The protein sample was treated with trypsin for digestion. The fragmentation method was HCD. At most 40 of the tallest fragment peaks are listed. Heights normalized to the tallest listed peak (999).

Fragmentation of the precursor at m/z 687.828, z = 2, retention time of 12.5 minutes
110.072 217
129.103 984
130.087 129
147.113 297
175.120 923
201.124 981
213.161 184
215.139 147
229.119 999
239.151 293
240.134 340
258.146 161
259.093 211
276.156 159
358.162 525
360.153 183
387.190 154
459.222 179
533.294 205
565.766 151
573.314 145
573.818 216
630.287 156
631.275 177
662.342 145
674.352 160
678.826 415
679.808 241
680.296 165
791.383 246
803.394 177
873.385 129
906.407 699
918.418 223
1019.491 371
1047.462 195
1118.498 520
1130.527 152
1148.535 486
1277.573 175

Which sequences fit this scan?
QKAEDEIEQER (99%)

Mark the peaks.
175.120 (y1) | 239.151 (b2-18) | 240.134 (b2-17) | 674.352 (y5) | 678.826 (parent-18(2+)) | 803.394 (y6) | 918.418 (y7) | 1047.462 (y8) | 1118.498 (y9)
Probable co-eluting peptide: VEEIDEEKEEK, charge 2, m/z 688.82; its peaks: 147.113 (y1) | 229.119 (b2) | 276.156 (y2) | 358.162 (b3) | 533.294 (y4) | 662.342 (y5) | 791.383 (y6) | 906.407 (y7) | 1019.491 (y8) | 1148.535 (y9) | 1277.573 (y10)